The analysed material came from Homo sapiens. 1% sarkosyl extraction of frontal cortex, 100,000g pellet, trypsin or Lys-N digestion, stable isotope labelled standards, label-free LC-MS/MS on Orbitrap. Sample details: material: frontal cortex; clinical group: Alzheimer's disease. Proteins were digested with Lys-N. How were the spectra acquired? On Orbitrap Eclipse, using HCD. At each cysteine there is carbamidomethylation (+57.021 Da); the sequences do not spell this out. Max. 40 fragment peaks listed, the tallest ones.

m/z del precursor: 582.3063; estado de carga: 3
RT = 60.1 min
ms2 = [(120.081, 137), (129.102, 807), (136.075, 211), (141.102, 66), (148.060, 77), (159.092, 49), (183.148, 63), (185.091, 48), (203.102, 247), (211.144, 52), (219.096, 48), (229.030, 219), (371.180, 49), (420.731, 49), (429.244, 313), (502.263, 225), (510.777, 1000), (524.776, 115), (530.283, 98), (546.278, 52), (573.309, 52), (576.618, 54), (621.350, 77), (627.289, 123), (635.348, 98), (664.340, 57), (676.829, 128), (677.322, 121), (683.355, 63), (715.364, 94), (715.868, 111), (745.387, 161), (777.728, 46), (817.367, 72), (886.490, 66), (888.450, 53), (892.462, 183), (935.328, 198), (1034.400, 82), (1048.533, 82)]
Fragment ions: 203.102: y2 +PS, 715.868: y12++, 530.283: b9++, 635.348: b11++ +PI, 715.364: b12++ +C, 185.091: y2-H2O, 211.144: b2-NH3
Sequences that fit:
1) KVSVNERVM[+15.9949]PICLPS, fairly high
Modifications: oxidation on M9
Error: -2.3 ppm
Intensity explained: 13%
Protein match: Haptoglobin (HP, P00738)
Location: 255-269
Order not shown by the fragments: K1-S3, V4-M9, P10-I11, P14-S15